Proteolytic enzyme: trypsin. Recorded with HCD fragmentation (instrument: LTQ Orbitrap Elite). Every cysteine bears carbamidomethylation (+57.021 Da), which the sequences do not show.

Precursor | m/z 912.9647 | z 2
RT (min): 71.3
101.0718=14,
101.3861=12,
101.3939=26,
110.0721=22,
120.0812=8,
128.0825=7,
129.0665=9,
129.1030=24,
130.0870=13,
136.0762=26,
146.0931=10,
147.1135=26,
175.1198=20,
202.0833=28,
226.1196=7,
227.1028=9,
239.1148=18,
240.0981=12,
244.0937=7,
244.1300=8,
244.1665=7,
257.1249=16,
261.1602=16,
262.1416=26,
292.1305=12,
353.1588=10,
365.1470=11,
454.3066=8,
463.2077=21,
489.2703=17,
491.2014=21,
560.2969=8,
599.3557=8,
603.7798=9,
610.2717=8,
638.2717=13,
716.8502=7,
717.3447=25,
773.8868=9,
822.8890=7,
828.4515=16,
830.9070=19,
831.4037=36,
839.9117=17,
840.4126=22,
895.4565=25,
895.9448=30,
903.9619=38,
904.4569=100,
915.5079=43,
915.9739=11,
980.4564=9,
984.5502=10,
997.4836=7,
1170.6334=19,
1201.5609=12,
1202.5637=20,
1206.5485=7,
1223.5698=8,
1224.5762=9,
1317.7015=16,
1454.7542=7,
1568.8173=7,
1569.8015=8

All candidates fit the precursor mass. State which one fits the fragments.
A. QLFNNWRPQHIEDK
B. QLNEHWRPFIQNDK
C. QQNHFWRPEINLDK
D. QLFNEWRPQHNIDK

Option C. In terms of matched b and y ions, the counts are 3 for A, 3 for B, 13 for C and 4 for D.

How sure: 0.99
Matched peaks:
  101.0718 a1
  110.0721 imm H
  120.0812 imm F
  129.1030 y1-H2O
  130.0870 y1-NH3
  147.1135 y1
  227.1028 int. PE
  239.1148 b2-H2O
  240.0981 b2-NH3
  244.1300 y2-H2O
  257.1249 b2
  262.1416 y2
  353.1588 b3-H2O
  489.2703 y4
  491.2014 b4-NH3
  603.7798 b9-NH3(2+)
  638.2717 b5-NH3
  716.8502 b11-H2O(2+)
  717.3447 b11-NH3(2+)
  773.8868 b12-NH3(2+)
  828.4515 y7
  830.9070 b13-H2O(2+)
  831.4037 b13-NH3(2+)
  839.9117 b13(2+)
  840.4126 y13-NH3(2+)
  903.9619 p-H2O(2+)
  904.4569 p-NH3(2+)
  980.4564 b7-NH3
  984.5502 y8
  997.4836 b7
  1170.6334 y9
  1206.5485 b9-NH3
  1223.5698 b9
  1224.5762 b9 13C
  1317.7015 y10
  1454.7542 y11
  1568.8173 y12